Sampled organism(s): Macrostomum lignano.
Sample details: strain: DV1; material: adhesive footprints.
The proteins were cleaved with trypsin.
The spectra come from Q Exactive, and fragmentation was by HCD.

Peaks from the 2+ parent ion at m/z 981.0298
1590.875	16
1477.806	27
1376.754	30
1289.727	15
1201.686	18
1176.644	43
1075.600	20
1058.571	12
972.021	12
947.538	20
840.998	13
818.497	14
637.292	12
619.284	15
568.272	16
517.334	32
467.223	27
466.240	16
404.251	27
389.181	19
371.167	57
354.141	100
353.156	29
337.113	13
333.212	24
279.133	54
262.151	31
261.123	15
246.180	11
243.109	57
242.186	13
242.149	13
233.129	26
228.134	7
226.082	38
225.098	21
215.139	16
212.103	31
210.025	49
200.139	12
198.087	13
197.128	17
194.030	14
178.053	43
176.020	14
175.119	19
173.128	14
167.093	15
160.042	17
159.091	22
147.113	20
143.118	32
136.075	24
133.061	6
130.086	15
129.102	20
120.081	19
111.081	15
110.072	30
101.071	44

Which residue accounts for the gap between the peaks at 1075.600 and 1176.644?
Taking the difference yields 101.044, in agreement with threonine (T), residue mass 101.048.

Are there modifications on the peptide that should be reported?
The answer is no.

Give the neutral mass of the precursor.
That works out to 1960.045 Da: (m/z − 1.00728) × 2.

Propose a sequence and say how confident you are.
QNQLTSLTQESTILASVK (almost certain)

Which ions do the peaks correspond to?
  147.113 y1
  246.180 y2
  333.212 y3
  404.251 y4
  517.334 y5
  818.497 y8
  947.538 y9
  1075.600 y10
  1176.644 y11
  1289.727 y12
  1376.754 y13
  1477.806 y14
  243.109 b2
  371.167 b3
  129.102 y1-H2O
  130.086 y1-NH3
  1058.571 y10-NH3
  225.098 b2-H2O
  226.082 b2-NH3
  353.156 b3-H2O
  354.141 b3-NH3
  466.240 b4-H2O
  467.223 b4-NH3
  568.272 b5-NH3
  101.071 a1
  972.021 p-H2O++
  197.128 internal LT-H2O
  215.139 internal LT
  242.149 internal QL

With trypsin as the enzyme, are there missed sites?
No.

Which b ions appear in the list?
b2 and b3.

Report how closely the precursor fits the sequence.
Calculated m/z 981.0311 implies an error of -1.3 ppm.